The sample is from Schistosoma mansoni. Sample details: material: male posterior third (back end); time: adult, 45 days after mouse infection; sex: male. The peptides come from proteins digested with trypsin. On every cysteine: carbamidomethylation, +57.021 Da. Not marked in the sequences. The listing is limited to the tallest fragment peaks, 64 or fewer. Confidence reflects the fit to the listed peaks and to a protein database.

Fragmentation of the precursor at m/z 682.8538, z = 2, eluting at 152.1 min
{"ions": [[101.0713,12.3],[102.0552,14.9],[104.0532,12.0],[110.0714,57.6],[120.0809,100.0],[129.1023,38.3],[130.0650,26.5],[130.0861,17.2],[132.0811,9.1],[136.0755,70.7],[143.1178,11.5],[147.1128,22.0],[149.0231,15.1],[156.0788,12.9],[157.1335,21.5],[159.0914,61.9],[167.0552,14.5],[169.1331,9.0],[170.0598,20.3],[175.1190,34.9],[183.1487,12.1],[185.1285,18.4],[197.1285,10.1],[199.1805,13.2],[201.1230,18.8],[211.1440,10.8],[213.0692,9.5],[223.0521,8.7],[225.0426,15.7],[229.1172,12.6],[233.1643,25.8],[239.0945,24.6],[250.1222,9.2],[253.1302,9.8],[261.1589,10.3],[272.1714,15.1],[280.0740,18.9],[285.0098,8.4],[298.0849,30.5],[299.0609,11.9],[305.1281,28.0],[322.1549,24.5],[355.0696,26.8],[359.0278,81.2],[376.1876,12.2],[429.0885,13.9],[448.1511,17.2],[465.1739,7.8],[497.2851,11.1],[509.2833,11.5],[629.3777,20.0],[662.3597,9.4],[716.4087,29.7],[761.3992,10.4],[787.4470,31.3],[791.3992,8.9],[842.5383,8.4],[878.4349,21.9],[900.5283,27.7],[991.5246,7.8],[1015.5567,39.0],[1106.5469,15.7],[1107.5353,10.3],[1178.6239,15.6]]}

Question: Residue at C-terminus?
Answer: It is proline (P).

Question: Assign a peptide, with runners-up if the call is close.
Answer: WYDLASPIFRP, high, 99%

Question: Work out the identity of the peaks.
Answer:
120.0809: imm F
136.0755: imm Y
159.0914: imm W
1015.5567: y9
787.4470: y7
716.4087: y6
900.5283: y8
322.1549: a2
629.3777: y5
1178.6239: y10
272.1714: y2
465.1739: b3

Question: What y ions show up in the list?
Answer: y2, y5, y6, y7, y8, y9 and y10.

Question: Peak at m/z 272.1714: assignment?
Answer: At m/z 272.1714: y2, corresponding to the last 2 residues (RP), charge 1+.